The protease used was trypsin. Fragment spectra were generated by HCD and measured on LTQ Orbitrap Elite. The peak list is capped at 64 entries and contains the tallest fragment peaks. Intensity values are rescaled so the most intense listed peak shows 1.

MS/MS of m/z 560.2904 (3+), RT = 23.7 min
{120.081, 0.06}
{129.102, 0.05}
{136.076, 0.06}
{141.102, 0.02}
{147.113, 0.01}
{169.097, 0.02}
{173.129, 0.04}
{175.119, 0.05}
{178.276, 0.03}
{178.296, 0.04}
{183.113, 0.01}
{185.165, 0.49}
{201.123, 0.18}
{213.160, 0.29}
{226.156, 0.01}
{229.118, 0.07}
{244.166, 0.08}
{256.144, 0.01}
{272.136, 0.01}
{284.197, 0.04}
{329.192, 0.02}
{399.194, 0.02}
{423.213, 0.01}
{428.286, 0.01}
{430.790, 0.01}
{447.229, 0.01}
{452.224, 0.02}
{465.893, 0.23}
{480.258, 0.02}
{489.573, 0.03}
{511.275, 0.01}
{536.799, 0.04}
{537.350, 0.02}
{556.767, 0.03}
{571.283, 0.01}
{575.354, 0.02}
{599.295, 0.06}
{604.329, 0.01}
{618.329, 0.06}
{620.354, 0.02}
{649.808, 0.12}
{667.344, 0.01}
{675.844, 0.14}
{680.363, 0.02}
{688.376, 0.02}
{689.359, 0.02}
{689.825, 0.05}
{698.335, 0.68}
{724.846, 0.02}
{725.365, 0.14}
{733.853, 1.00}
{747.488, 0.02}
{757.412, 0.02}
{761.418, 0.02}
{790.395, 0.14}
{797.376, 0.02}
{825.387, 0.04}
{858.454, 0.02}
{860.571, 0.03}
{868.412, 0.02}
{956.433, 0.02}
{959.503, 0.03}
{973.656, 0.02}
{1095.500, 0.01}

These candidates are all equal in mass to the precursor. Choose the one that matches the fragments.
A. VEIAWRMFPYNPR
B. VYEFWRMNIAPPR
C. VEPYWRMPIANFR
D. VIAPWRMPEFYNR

The peptide is VIAPWRMPEFYNR (D).

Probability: 0.99
Peak labels: 120.081 immonium F | 136.076 immonium Y | 141.102 AP-CO internal | 169.097 AP internal | 175.119 y1 | 185.165 a2 | 213.160 b2 | 272.136 y2-NH3 | 284.197 b3 | 452.224 y3 | 465.893 y10+++ | 489.573 y11+++ | 511.275 APWR internal | 556.767 y8++ | 571.283 PWRM internal | 599.295 y4 | 649.808 y9++ | 689.825 y10-NH3++ | 698.335 y10++ | 724.846 y11-H2O++ | 733.853 y11++ | 790.395 y12++ | 797.376 PWRMPE internal | 825.387 y6 | 956.433 y7 | 1095.500 y8-NH3
Probable co-eluting peptide: IRPVAPLLIPHKANIDSSIGEFAIPK/5 at m/z 560.13, with 147.113 y1 | 244.166 y2 | 428.286 y4 | 537.350 b5 | 575.354 y5 | 747.488 b7 | 761.418 y7 | 860.571 b8 | 973.656 b9